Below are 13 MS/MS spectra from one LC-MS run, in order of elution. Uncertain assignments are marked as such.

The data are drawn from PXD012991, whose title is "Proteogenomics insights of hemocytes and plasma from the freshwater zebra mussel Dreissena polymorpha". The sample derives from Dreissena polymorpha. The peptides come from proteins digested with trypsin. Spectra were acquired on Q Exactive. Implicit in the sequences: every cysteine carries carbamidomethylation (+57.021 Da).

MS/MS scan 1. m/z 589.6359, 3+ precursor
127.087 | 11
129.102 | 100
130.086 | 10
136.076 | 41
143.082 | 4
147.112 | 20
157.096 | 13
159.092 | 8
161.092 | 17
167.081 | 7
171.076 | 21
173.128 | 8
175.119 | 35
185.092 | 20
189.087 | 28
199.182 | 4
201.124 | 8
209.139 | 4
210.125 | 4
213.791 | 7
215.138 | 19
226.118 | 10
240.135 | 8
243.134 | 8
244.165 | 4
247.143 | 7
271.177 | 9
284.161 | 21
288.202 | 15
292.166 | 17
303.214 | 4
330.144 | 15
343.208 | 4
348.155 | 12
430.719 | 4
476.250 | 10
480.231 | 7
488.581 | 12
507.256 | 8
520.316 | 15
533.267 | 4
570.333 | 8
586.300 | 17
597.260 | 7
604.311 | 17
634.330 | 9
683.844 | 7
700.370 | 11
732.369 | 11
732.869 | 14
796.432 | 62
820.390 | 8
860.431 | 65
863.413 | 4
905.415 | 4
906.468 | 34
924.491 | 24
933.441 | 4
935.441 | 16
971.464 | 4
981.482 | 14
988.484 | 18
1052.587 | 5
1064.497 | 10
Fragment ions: 175.12 y1 +R | 634.33 y5 | 860.43 y7 +PE | 430.72 y7++ | 988.48 y8 +Q | 683.84 y11++ +SYK | 732.37 y12++ +P | 488.58 y12+++ | 189.09 b2 +TS | 570.33 y5-CH4SO | 796.43 y7-CH4SO | 924.49 y8-CH4SO | 971.46 y8-NH3 | 1052.59 y9-CH4SO | 700.37 y12-CH4SO++ | 171.08 b2-H2O | 284.16 b3-H2O | 161.09 a2 | 330.14 int(PSY-H2O) | 348.16 int(PSY) | 476.25 int(PSYK) | 507.26 int(SYKQ) | 604.31 int(PSYKQ) | 136.08 immonium Y | 732.87 y12++ 13C
Rank 1: TSLPSYKQPEM[Oxidation]NVVR picked at isotope +2, confident
Modified residues: oxidation on M11

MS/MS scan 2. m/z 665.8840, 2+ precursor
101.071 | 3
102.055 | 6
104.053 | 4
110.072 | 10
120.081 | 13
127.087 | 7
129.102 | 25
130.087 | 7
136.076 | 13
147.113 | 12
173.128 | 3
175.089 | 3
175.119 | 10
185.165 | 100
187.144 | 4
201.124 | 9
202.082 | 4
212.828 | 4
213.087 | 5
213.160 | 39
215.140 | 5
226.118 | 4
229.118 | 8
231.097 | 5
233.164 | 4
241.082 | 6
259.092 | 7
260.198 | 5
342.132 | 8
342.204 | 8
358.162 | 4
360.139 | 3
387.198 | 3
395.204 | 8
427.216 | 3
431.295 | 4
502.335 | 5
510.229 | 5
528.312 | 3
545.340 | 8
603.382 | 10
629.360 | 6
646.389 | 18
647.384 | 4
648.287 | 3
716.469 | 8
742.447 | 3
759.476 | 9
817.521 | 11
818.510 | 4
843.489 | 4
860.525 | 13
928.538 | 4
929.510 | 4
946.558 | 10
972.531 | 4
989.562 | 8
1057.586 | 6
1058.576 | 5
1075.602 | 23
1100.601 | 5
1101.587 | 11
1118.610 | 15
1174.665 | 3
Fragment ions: 147.11 y1 +K | 260.20 y2 +I | 431.30 y3 +K[Carbamyl] | 545.34 y4 +N | 646.39 y5 +T | 759.48 y6 +L | 860.53 y7 +T | 989.56 y8 +E | 1118.61 y9 +E | 213.16 b2 +IV | 342.20 b3 +E | 129.10 y1-H2O | 130.09 y1-NH3 | 528.31 y4-NH3 | 629.36 y5-NH3 | 742.45 y6-NH3 | 843.49 y7-NH3 | 972.53 y8-NH3 | 1100.60 y9-H2O | 1101.59 y9-NH3 | 185.17 a2 | 187.14 int(TL-CO) | 201.12 int(VE-CO) | 213.09 int(ET-H2O) | 215.14 int(TL) | 229.12 int(VE) | 231.10 int(ET) | 241.08 int(EE-H2O) | 259.09 int(EE) | 342.13 int(EET-H2O) | 358.16 int(VEE) | 360.14 int(EET) | 387.20 int(TNK[Carbamyl]) | 102.06 immonium E
Rank 1: IVEETLTNK[Carbamyl]IK, probable
Modified residues: carbamylation on K9

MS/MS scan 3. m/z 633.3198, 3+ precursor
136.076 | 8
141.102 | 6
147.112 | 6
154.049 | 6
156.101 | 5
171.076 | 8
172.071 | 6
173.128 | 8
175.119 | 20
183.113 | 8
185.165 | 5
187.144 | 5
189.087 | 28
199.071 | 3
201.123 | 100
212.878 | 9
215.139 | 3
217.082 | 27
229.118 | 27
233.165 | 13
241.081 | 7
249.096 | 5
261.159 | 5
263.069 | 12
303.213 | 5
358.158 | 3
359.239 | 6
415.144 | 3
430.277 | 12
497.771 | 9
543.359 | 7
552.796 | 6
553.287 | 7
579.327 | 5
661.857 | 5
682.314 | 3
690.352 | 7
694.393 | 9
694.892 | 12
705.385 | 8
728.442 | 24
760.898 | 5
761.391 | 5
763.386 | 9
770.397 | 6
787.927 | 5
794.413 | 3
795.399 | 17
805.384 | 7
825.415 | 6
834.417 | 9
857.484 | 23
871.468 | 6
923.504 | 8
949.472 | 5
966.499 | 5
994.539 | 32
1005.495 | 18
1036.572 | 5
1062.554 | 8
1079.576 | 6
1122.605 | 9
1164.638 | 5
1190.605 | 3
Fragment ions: 175.12 y1 +R | 359.24 y3 +AL | 430.28 y4 +A | 543.36 y5 +I | 728.44 y7 +GQ | 857.48 y8 +E | 994.54 y9 +H | 497.77 y9++ | 1122.61 y10 +Q | 661.86 y12++ +SL | 705.39 y13++ +S | 834.42 y15++ +EE | 229.12 b2 +DL | 358.16 b3 +E | 552.80 y10-H2O++ | 553.29 y10-NH3++ | 760.90 y14-H2O++ | 761.39 y14-NH3++ | 825.42 y15-H2O++ | 201.12 a2 | 189.09 int(ES-CO) | 199.07 int(ES-H2O) | 217.08 int(ES)
Rank 1: DLEESSLQHEGQIAALR picked at isotope +2, confident
Modified residues: none

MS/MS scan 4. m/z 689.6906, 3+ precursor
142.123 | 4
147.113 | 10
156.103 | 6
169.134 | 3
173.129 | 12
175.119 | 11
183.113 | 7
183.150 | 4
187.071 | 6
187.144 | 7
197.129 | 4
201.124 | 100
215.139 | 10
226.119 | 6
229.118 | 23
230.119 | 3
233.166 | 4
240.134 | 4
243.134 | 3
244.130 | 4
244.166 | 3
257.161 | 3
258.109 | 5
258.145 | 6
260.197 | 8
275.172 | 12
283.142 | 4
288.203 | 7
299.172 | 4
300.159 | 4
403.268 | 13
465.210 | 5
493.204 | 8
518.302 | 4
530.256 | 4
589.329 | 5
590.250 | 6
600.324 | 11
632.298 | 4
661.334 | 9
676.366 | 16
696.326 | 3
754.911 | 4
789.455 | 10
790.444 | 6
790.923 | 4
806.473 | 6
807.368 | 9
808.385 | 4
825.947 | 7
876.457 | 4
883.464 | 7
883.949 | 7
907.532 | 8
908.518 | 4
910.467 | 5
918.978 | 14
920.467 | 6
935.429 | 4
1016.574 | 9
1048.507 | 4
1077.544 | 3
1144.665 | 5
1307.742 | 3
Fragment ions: 147.11 y1 +K | 275.17 y3 +GA | 403.27 y4 +K | 518.30 y5 +D | 589.33 y6 +A | 676.37 y7 +S | 789.46 y8 +L | 1016.57 y10 +NL | 1144.67 y11 +K | 1307.74 y12 +Y | 754.91 y14++ +NS | 825.95 y16++ +AA | 883.46 y17++ +D | 918.98 y18++ +A | 229.12 b2 +DI | 300.16 b3 +A | 257.16 y3-H2O | 258.15 y3-NH3 | 910.47 y18-NH3++ | 201.12 a2 | 187.07 int(AD) | 244.13 int(DK) | 258.11 int(ADA) | 230.12 b2 13C
Rank 1: DIADAANSYKNLLSADKGAK picked at isotope +2, confident
Modified residues: none

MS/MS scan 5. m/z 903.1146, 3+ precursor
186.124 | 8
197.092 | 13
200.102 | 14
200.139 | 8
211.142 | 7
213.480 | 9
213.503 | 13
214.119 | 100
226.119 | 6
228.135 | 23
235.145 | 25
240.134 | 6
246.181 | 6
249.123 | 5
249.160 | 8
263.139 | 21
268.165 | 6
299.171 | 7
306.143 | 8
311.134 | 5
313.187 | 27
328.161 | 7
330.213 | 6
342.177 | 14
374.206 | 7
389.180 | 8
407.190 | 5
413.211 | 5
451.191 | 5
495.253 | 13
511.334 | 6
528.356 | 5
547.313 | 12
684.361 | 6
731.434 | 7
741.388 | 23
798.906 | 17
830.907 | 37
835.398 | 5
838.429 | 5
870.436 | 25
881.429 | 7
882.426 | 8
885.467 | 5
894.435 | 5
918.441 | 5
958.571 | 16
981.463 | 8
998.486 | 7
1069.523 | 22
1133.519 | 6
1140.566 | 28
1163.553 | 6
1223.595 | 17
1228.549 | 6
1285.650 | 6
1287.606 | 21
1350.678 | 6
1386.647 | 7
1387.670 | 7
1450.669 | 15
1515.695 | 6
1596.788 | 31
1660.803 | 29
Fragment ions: 246.18 y2 +VK | 547.31 y5 +SDV | 684.36 y6 +H | 870.44 y8 +EG | 998.49 y9 +Q | 1069.52 y10 +A | 1140.57 y11 +A | 1287.61 y12 +M[Oxidation] | 1450.67 y13 +Y | 1660.80 y15 +PL | 830.91 y15++ | 881.43 y16++ +T | 214.12 b2 +VN | 313.19 b3 +V | 741.39 b7 | 981.46 y9-NH3 | 798.91 y15-CH4SO++ | 197.09 b2-NH3 | 495.25 b5-NH3 | 186.12 a2 | 200.10 int(QA) | 200.14 int(VQ-CO) | 228.14 int(VQ) | 249.12 int(FT) | 299.17 int(VQA) | 306.14 int(TGF) | 328.16 int(QAQ) | 342.18 int(NVQ) | 374.21 int(PLY)
Rank 1: VNVQAQTGFTPLYM[Oxidation]AAQEGHSDVVK picked at isotope +1, confident
Modified residues: oxidation on M14

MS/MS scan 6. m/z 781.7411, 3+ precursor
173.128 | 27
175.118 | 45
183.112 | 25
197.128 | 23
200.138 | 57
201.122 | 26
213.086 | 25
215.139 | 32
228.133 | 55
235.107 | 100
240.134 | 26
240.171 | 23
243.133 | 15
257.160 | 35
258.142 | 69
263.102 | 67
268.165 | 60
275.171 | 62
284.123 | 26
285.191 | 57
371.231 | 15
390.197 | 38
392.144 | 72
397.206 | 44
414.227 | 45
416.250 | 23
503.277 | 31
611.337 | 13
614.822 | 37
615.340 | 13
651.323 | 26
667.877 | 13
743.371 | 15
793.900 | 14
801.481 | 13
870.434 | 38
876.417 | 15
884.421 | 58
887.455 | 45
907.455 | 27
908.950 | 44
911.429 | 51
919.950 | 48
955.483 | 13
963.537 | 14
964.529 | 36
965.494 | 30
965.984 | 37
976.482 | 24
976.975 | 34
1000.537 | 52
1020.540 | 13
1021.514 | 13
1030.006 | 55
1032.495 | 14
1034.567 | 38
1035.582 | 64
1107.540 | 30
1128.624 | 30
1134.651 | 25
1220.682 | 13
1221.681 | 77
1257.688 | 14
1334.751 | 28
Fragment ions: 275.17 y2 +QK | 390.20 y3 +D | 503.28 y4 +L | 887.46 y7 +QQQ | 1000.54 y8 +L | 1128.62 y9 +K | 1257.69 y10 +E | 793.90 y13++ +EEA | 908.95 y15++ +TE | 965.49 y16++ +L | 1030.01 y17++ +E | 285.19 b2 +IK[Carbamyl] | 414.23 b3 +E | 257.16 y2-H2O | 258.14 y2-NH3 | 870.43 y7-NH3 | 1021.51 y17-NH3++ | 268.17 b2-NH3 | 397.21 b3-NH3 | 611.34 b5-NH3
Rank 1: IK[Carbamyl]ELTEEEAEKLQQQLDQK, probable
Modified residues: carbamylation on K2

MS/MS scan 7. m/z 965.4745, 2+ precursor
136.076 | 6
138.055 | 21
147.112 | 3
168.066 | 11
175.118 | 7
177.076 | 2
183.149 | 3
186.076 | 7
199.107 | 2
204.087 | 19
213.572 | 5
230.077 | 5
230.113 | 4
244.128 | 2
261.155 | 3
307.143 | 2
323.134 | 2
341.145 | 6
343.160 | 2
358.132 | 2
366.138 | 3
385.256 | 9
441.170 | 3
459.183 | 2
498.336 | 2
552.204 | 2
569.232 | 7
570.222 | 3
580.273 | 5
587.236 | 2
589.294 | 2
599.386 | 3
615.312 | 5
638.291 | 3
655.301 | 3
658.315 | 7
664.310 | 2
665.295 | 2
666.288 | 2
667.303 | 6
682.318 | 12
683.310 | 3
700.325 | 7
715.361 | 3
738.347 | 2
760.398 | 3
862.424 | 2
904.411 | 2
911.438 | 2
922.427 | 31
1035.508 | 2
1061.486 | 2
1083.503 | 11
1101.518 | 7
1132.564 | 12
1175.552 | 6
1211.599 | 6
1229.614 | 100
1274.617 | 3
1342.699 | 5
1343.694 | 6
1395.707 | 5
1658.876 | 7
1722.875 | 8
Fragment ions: 147.11 y1 +K | 580.27 y6 | 667.30 y7 +S | 738.35 y8 +A | 922.43 y10 +PS | 1035.51 y11 +L | 1132.56 y12 +P | 1229.61 y13 +P | 615.31 y13++ | 1342.70 y14 +L | 230.08 b3 +GGD | 358.13 b4 +Q | 459.18 b5 +T | 587.24 b7 +GA | 700.33 b8 +L | 244.13 y2-H2O | 904.41 y10-H2O | 1211.60 y13-H2O | 441.17 b5-H2O | 569.23 b7-H2O | 682.32 b8-H2O | 230.11 int(QT) | 343.16 int(PSAS) | 1343.69 y14 13C
Rank 1: GGDQTGALPPLPSASGGFGDK picked at isotope +1, confident
Modified residues: none

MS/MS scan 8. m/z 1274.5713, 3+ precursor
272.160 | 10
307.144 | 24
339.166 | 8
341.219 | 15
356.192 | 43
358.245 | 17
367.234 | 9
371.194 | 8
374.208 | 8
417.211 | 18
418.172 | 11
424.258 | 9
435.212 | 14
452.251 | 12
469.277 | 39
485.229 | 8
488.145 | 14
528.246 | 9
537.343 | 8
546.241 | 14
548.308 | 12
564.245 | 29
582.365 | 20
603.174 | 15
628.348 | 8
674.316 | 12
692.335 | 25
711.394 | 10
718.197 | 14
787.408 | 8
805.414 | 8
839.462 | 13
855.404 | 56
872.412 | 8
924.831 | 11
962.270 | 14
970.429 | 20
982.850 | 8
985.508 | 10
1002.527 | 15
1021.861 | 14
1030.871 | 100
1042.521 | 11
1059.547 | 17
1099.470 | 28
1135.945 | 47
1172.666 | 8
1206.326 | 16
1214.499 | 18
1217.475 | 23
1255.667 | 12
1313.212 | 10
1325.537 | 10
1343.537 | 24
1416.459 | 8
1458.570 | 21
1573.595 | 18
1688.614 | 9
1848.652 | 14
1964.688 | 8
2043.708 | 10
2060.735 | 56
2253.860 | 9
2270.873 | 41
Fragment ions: 307.14 y2 +CK | 564.25 y4 +EQ | 692.34 y5 +K | 855.40 y6 +Y | 970.43 y7 +D | 1099.47 y8 +E | 1214.50 y9 +D | 1343.54 y10 +E | 1458.57 y11 +D | 1573.60 y12 +D | 1688.61 y13 +D | 1848.65 y14 +C | 924.83 y14++ | 2060.74 y16 +PD | 1030.87 y16++ | 2270.87 y18 +PL | 1135.95 y18++ | 1217.48 y19++ +Y | 341.22 b3 +ILN | 469.28 b4 +Q | 582.37 b5 +I | 839.46 b7 +EQ | 1002.53 b8 +Y | 1059.55 b9 +G | 418.17 y3-NH3 | 1325.54 y10-H2O | 2043.71 y16-NH3 | 1021.86 y16-H2O++ | 2253.86 y18-NH3 | 452.25 b4-NH3 | 985.51 b8-NH3 | 1042.52 b9-NH3 | 1255.67 b11-H2O | 272.16 int(GIT) | 356.19 int(LNQ) | 371.19 int(QIE) | 374.21 int(LYP) | 488.15 int(PDCD) | 603.17 int(PDCDD) | 718.20 int(PDCDDD)
Rank 1: ILNQIEQYGITLYPLPDCDDDEDEDYKEQCK picked at isotope +2, confident
Modified residues: only the fixed ones

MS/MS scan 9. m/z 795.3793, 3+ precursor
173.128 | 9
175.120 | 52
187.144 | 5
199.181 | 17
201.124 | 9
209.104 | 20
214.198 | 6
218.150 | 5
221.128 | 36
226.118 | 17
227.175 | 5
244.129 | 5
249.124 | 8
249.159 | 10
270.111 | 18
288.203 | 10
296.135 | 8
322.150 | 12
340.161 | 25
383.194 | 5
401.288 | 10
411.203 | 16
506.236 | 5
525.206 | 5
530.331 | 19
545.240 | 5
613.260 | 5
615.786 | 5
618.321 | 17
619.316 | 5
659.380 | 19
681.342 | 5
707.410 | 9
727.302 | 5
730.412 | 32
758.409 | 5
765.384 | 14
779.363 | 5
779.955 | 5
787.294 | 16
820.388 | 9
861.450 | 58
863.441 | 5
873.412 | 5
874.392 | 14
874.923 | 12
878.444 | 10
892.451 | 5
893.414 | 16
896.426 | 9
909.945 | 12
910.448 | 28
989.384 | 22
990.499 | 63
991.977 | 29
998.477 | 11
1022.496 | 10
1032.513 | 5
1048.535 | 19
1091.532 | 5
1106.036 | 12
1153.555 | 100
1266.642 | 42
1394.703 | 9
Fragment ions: 175.12 y1 +R | 288.20 y2 +I | 401.29 y3 +L | 530.33 y4 +E | 659.38 y5 +E | 730.41 y6 +A | 861.45 y7 +M | 990.50 y8 +E | 1153.56 y9 +Y | 1266.64 y10 +L | 1022.50 y17++ | 340.16 b3 +TTH | 411.20 b4 +A | 613.26 b6 +SD | 727.30 b7 +N | 989.38 b9 +FD | 615.79 b11++ +KL | 322.15 b3-H2O | 199.18 int(LI-CO) | 209.10 int(HA) | 227.18 int(LI) | 244.13 int(DK) | 296.14 int(HAS)
Rank 1: TTHASDNFDKLYEMAEELIR picked at isotope +1, confident
Modified residues: none

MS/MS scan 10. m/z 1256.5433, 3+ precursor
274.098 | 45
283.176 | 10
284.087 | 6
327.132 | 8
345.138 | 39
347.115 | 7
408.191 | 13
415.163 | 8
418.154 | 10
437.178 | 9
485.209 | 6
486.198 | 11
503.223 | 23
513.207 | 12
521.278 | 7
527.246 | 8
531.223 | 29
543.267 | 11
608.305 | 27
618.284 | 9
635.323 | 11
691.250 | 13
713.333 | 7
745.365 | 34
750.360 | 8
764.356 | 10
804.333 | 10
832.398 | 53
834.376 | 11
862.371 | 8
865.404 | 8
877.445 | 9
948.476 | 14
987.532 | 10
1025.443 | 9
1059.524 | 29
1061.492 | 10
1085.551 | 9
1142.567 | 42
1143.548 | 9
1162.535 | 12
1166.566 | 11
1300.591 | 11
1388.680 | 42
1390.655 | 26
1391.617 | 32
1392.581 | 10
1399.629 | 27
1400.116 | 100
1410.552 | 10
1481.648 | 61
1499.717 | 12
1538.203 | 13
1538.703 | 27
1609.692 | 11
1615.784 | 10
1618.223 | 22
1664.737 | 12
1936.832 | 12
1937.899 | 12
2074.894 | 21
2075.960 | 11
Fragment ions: 408.19 y3 +CTK | 521.28 y4 +L | 608.31 y5 +S | 745.37 y6 +H | 832.40 y7 +S | 1059.52 y9 +NI | 1388.68 y12 +SIE | 1936.83 y16 | 1399.63 y23++ | 274.10 b3 +TGD | 345.14 b4 +A | 531.22 b5 +W | 691.25 b6 +C | 804.33 b7 +I | 1410.55 b23++ | 327.13 b4-H2O | 513.21 b5-H2O | 503.22 a5 | 418.15 int(AWC)
Rank 1: TGDAWCIYPTYDFTHCLCDSIENISHSLCTK picked at isotope +3, probable or TGDAWCIYPTYDFTHCLCDSIEN[Deamidated]ISHSLCTK picked at isotope +2, unlikely
The extra dalton could be deamidation or an isotope peak.
Modified residues: only the fixed ones

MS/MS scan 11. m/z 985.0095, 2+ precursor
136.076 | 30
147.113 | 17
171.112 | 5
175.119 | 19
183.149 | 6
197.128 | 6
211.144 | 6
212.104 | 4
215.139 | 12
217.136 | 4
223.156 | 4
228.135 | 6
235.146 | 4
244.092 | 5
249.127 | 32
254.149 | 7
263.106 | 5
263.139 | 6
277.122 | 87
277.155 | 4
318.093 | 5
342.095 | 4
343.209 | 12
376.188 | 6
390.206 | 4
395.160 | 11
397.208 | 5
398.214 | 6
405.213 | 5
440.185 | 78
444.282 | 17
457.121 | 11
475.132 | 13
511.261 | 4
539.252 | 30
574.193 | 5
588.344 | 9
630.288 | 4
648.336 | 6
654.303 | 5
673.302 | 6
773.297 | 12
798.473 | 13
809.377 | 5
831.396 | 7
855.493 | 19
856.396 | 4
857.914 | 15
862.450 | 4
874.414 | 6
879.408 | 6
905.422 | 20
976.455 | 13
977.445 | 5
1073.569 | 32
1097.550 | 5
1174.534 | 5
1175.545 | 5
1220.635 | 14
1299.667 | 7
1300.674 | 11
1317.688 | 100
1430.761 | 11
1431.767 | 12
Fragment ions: 147.11 y1 +K | 444.28 y4 +PLS | 798.47 y8 | 855.49 y9 +G | 1073.57 y11 +SM | 1220.64 y12 +F | 1317.69 y13 +P | 1430.76 y14 +I | 277.12 b2 +M[Dioxidation]L | 440.19 b3 +Y | 539.25 b4 +V | 1299.67 y13-H2O | 249.13 a2 | 511.26 a4 | 171.11 int(IG) | 183.15 int(IP-CO) | 211.14 int(IP) | 235.15 int(YV-CO) | 263.14 int(YV) | 277.16 int(LY) | 136.08 immonium Y | 1300.67 y13-H2O 13C | 1431.77 y14 13C
Rank 1: M[Dioxidation]LYVIPFSMGPIGSPLSK, probable
Modified residues: dioxidation on M1

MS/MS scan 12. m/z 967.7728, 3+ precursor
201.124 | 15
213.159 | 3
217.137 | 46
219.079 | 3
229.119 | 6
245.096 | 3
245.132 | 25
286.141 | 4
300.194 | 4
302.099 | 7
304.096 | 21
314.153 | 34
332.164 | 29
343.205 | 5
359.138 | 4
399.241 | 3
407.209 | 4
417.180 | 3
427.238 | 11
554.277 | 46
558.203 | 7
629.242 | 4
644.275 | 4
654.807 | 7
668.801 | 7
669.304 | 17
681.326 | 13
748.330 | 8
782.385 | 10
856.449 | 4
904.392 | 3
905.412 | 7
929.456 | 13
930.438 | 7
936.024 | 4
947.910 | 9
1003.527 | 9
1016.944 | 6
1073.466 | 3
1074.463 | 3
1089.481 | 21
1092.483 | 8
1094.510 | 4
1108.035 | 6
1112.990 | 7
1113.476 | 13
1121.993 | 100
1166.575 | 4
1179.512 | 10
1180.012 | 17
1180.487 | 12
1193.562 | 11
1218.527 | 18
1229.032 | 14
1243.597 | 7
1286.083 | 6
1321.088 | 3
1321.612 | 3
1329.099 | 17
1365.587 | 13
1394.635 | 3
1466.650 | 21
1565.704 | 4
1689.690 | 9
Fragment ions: none made
Rank 1: no peptide assigned

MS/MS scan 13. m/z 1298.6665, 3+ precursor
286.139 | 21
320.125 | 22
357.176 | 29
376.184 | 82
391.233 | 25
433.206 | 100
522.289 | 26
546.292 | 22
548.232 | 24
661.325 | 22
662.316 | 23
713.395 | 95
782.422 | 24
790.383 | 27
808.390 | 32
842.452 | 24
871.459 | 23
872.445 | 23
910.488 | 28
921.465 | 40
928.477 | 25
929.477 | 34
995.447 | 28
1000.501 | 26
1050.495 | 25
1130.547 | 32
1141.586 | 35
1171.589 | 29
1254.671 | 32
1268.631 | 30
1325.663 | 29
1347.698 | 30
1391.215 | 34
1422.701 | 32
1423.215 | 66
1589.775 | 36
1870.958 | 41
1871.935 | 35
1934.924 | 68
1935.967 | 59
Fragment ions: 391.23 y3 +FPK | 1934.92 y16 | 376.18 b3 +FID | 808.39 b7 | 921.47 b8 +L | 790.38 b7-H2O | 286.14 int(GLD) | 320.13 int(DFG) | 357.18 int(DLQ) | 433.21 int(IDFG)
Rank 1: FIDFGLDLQPTIDLLEKPM[Oxidation]GILALLDEECWFPK picked at isotope +1, possible or FIDFGLDLQPTIDLLEKPMGILALLDEECW[Oxidation]FPK picked at isotope +1, unlikely
These differ only in where the modification sits.